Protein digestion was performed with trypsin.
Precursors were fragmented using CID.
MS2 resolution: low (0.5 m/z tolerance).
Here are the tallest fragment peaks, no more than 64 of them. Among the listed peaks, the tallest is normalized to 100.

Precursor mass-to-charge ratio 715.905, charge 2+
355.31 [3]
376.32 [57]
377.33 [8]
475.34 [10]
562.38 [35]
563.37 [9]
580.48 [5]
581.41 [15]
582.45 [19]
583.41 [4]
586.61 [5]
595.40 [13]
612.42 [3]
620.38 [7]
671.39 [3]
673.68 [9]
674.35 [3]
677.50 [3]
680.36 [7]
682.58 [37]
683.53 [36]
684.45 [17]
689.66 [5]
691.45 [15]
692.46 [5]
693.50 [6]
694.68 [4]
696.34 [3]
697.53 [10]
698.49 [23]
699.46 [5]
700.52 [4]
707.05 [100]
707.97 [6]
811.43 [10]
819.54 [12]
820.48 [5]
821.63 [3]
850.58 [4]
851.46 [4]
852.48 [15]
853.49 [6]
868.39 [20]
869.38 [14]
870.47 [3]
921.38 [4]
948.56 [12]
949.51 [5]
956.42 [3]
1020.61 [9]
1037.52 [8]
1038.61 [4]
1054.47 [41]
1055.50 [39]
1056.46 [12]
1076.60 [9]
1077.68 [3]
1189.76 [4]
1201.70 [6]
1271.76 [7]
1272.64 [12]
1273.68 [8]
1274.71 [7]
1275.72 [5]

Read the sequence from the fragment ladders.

A precursor at m/z 715.905 with charge 2+ means a neutral mass of 1429.795 Da.

From a start of water plus a proton (19.018), the y ions read from the C-terminal end:
y1 376.32: +357.30 = K(+229.16)
y2 475.34: +99.02 = V
y3 562.38: +87.04 = S
y4 691.45: +129.07 = E
y5 819.54: +128.09 = Q
y6 948.56: +129.02 = E
y7 1076.60: +128.04 = Q
y8 1189.76: +113.16 = L/I
Last y ion to MH+: 241.04 = perhaps L/I + Q (order unknown)

b ions, from the N-terminus, starting at a proton (1.007):
b? 355.31: +354.30 = a stretch that the mass alone does not identify
b? 612.42: +257.11 = perhaps A + W, or C(+57.02) + P, or E + Q, or R + T (order unknown)
b? 956.42: +344.00 = a stretch that the mass alone does not identify
From the end of the b ladder to the whole peptide (MH+, less water): 456.37 = perhaps K(+229.16) + V (order unknown)

So far the sequence reads <gap 241.04>LQEQESVK(+229.16), with masses in place of the unread parts. Leu and Ile weigh the same, so both are written L.

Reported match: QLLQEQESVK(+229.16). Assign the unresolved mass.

QL accounts for the 241.04 gap (calc. 241.143).
The peptide's calculated mass is 1429.798 Da.

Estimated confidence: 0.99
What each peak is:
355.31	b3
376.32	y1
377.33	y1 iso1
475.34	y2
562.38	y3
563.37	y3 iso1
595.40	y8²⁺ or b5-NH3
612.42	b5
674.35	y4-NH3
691.45	y4
692.46	y4 iso1
707.05	precursor-H2O²⁺
819.54	y5
820.48	y5 iso1
851.46	b7-H2O
852.48	b7-NH3
853.49	b7-NH3 iso1
948.56	y6
949.51	y6 iso1
956.42	b8
1037.52	b9-H2O
1076.60	y7
1077.68	y7 iso1
1189.76	y8